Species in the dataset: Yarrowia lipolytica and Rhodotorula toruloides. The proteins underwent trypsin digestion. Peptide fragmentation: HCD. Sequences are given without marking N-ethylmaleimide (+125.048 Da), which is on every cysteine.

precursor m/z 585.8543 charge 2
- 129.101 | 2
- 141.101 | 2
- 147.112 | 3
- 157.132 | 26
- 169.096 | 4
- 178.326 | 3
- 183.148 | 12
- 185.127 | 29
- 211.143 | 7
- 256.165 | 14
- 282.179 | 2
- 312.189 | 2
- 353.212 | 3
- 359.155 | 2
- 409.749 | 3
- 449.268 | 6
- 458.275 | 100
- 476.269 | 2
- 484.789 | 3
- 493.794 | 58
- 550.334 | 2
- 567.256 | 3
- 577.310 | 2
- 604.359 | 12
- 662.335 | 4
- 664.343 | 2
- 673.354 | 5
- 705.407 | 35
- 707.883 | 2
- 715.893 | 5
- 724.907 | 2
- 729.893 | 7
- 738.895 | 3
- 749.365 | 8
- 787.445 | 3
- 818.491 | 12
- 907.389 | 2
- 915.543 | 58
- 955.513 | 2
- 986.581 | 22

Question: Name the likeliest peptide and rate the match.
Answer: {"AIAPITGMLRK": 0.99}

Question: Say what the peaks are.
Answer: 458.275 = y8^2, 493.794 = y9^2, 915.543 = y8, 705.407 = y6, 185.127 = b2, 157.132 = a2, 986.581 = y9, 256.165 = b3, 604.359 = y5, 183.148 = internal PI-CO, 818.491 = y7, 211.143 = internal PI, 449.268 = y8-H2O^2, 169.096 = internal AP, 147.112 = y1, 484.789 = y9-H2O^2, 409.749 = y7^2, 141.101 = internal AP-CO, 282.179 = internal IAP, 129.101 = y1-H2O, 312.189 = internal PIT, 550.334 = y10^2